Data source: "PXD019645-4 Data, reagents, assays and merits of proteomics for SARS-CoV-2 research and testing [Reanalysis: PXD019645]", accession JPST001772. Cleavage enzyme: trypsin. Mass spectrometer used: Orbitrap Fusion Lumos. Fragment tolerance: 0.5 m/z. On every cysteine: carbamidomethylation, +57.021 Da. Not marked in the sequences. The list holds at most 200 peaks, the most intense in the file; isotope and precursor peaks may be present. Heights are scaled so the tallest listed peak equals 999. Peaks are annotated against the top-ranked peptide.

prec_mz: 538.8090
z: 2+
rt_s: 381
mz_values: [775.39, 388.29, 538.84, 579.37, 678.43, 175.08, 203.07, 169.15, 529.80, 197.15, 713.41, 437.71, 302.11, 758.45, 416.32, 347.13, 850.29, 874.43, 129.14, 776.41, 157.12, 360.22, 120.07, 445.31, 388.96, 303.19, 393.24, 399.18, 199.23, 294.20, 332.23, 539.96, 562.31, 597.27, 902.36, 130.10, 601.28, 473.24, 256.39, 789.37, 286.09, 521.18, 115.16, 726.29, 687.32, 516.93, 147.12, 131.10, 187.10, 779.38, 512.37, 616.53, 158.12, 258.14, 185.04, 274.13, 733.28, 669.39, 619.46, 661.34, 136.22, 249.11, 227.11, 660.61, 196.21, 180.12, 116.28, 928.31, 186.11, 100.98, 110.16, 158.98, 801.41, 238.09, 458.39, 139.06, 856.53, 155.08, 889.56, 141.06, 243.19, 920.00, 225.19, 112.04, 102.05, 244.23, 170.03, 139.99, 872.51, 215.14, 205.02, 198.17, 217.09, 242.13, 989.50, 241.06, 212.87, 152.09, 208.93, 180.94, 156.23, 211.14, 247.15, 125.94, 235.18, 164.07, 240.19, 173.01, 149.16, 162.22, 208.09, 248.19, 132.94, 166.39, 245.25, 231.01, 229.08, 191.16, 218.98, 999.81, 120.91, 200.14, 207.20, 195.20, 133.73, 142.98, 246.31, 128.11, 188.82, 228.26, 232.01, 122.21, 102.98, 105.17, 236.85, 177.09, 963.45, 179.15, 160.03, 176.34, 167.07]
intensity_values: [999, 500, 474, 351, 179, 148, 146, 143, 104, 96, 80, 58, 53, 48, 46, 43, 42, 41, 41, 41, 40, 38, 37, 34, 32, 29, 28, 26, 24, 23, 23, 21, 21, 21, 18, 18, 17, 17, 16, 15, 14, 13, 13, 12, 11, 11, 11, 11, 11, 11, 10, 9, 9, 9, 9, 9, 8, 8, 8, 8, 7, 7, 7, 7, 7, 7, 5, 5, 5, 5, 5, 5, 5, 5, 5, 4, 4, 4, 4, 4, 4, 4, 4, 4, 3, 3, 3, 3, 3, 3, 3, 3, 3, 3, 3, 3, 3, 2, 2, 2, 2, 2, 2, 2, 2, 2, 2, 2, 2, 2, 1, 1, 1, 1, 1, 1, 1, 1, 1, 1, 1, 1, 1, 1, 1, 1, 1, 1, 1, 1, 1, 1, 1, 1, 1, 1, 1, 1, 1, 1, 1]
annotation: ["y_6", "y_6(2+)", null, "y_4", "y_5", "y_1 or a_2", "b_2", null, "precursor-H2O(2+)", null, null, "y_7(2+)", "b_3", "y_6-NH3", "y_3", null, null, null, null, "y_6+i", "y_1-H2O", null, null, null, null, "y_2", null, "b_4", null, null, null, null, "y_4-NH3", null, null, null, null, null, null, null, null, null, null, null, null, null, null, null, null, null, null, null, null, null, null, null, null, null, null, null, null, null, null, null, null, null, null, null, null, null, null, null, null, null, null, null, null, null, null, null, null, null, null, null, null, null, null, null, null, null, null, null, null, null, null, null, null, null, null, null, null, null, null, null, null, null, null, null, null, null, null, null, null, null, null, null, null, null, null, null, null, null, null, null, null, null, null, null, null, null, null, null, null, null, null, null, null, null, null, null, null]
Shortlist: {"SDVPVYLKR": "99%"}
Modified residues: none; Chemical formula: C49H81N13O14; Intensity explained: 61%; Cleavages seen: 6 of 8; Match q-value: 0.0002; Precursor neutral mass: 1075.603 Da; Residues whose order the peaks leave open: S1-D2, K8-R9